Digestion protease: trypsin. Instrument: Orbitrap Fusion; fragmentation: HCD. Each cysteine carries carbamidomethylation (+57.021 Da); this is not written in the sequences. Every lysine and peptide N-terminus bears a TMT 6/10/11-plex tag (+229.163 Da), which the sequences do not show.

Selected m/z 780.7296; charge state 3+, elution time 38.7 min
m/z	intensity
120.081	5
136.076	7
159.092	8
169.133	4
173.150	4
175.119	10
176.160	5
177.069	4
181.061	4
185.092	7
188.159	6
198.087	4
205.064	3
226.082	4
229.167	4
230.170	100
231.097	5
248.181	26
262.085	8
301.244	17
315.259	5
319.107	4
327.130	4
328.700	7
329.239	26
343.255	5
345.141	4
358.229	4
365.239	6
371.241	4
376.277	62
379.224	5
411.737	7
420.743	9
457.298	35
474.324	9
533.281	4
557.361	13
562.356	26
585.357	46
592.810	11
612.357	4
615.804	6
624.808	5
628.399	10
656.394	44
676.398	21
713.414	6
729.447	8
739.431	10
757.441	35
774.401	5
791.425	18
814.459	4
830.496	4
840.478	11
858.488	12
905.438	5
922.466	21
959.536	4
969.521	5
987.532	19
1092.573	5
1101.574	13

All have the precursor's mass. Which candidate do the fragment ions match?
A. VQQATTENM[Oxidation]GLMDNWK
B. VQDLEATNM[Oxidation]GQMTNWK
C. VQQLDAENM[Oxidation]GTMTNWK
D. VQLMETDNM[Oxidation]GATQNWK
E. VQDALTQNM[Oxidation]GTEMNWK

The answer is A. In terms of matched b and y ions, the counts are 14 for A, 6 for B, 6 for C, 5 for D and 5 for E.

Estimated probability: 0.99
Peak annotations: 376.277 is y1 | 562.356 is y2 | 676.398 is y3 | 791.425 is y4 | 922.466 is y5 | 1092.573 is y7 | 329.239 is b1 | 457.298 is b2 | 585.357 is b3 | 656.394 is b4 | 757.441 is b5 | 858.488 is b6 | 987.532 is b7 | 1101.574 is b8 | 774.401 is y4-NH3 | 905.438 is y5-NH3 | 739.431 is b5-H2O | 840.478 is b6-H2O | 969.521 is b7-H2O | 301.244 is a1 | 557.361 is a3 | 628.399 is a4 | 729.447 is a5 | 830.496 is a6 | 959.536 is a7 | 177.069 is internal-M[Oxidation]G-CO | 205.064 is internal-M[Oxidation]G | 231.097 is internal-TE | 262.085 is internal-NM[Oxidation] | 319.107 is internal-NM[Oxidation]G | 327.130 is internal-TEN-H2O | 345.141 is internal-TEN | 159.092 is imm(W) | 230.170 is intact tag